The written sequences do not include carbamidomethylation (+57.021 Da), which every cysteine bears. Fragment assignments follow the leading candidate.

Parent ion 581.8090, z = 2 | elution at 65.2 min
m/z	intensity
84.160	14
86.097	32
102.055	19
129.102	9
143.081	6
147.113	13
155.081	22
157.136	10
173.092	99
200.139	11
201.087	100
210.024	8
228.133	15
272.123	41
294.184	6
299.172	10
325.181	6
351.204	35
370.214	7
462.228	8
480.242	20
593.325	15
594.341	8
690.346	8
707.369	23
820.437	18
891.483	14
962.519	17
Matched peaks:
m/z 86.10: imm(L/I)
m/z 102.06: imm(E)
m/z 129.10: y1-H2O
m/z 143.08: int AA
m/z 147.11: y1
m/z 173.09: a2
m/z 200.14: int LN-CO
m/z 201.09: b2
m/z 228.13: int LN
m/z 272.12: b3
m/z 294.18: y2
m/z 299.17: int ALN
m/z 351.20: y3
m/z 462.23: y4-H2O
m/z 480.24: y4
m/z 593.33: y5
m/z 690.35: y6-NH3
m/z 707.37: y6
m/z 820.44: y7
m/z 891.48: y8
m/z 962.52: y9
Peptide: AEAALNLEGFK [confident]
Modifications: none
Monoisotopic mass: 1161.6030 Da
Share of listed intensity explained: 87%
Bonds covered: 9 of 10
Organism: Streptococcus pneumoniae
Order taken from the database: A1-E2

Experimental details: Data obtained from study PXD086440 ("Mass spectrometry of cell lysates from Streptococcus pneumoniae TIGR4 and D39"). Species in the dataset: Streptococcus pneumoniae TIGR4 and Streptococcus pneumoniae D39. The proteins were cleaved with trypsin. The measurements were made on Q Exactive HF.